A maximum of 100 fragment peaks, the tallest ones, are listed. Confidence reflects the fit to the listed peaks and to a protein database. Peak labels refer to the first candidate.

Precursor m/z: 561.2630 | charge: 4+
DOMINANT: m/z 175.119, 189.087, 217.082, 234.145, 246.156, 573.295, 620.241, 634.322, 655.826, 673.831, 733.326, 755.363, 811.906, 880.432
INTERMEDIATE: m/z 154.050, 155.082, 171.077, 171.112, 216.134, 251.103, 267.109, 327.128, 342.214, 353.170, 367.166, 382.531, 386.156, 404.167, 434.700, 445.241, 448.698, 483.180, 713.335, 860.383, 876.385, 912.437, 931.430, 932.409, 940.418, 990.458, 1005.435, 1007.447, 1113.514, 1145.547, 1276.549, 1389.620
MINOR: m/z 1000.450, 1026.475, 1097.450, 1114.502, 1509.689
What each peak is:
m/z 189.087: a2+
m/z 216.134: y2-H2O+
m/z 217.082: b2+
m/z 234.145: y2+
m/z 251.103: int. YS
m/z 267.109: int. EH
m/z 367.166: b6++
m/z 382.531: y10+++
m/z 386.156: int. EHH-H2O
m/z 404.167: int. EHH
m/z 448.698: b7++
m/z 483.180: b4+
m/z 573.295: y10++
m/z 620.241: b5+
m/z 673.831: y12++
m/z 733.326: b6+
m/z 755.363: y13++
m/z 811.906: y14++
m/z 880.432: y15++
m/z 1097.450: b9+
m/z 1276.549: b11-NH3+
Sequence: SEEHHLYSNPVREEATESK
Est. probability: 90%
PTMs: none | Intensity explained: 61% | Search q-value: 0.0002 | Source protein: U2 snRNP-associated SURP motif-containing protein (U2surp, Q6NV83) | Protein positions: 811-829

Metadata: Source species: Mus musculus. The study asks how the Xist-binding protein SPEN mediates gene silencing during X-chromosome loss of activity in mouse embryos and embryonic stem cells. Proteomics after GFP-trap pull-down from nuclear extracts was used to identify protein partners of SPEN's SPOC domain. Conditions of this sample: material: nuclear extract; extract: GFP-trap immunoprecipitate. Enzymatic digestion was performed using trypsin. Instrument = Q Exactive HF-X; fragmentation = HCD.